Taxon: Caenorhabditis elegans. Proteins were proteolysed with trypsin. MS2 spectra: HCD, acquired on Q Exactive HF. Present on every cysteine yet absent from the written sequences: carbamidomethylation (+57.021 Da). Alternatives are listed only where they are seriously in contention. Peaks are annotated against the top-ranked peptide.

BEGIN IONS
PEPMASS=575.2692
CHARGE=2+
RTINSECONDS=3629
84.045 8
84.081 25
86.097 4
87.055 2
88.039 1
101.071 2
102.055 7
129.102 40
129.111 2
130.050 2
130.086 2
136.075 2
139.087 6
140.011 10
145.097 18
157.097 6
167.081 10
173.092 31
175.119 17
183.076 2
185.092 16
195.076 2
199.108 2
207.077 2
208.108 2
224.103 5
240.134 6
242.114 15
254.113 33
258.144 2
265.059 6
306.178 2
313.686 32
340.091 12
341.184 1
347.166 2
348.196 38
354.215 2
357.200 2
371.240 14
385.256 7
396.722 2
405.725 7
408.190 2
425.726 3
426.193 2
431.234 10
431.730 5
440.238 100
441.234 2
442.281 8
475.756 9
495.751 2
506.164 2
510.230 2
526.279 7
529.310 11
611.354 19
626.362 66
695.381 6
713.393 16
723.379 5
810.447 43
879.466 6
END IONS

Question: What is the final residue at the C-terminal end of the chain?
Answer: Arginine (R)

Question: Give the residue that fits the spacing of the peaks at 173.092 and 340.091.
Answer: The separation is 166.999, consistent with serine (S) with phosphorylation at residue mass 166.998.

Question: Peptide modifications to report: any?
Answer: Yes, it bears phosphorylation on S3.

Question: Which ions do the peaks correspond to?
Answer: y1 = 175.12; y3 = 371.24; y4 = 442.28; y5 = 529.31; y6 = 626.36; y6 2+ = 313.69; y7 = 713.39; y7 2+ = 357.20; y8 = 810.45; y8 2+ = 405.73; b2 = 173.09; b3 = 340.09; y3-NH3 = 354.22; y7-H2O = 695.38; y7-H2O 2+ = 348.20; y8-H2O 2+ = 396.72; y9-H3PO4 = 879.47; y9-H3PO4 2+ = 440.24; y10-H3PO4 2+ = 475.76; b3-H3PO4 = 242.11; b5-H2O = 506.16; a2 = 145.10; parent-H3PO4 2+ = 526.28; internal PS-CO = 157.10; internal PS-H2O = 167.08; internal PS = 185.09; internal S(ph)P = 265.06

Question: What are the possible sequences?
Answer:
1. TAS(ph)PSPSAPVR - 0.99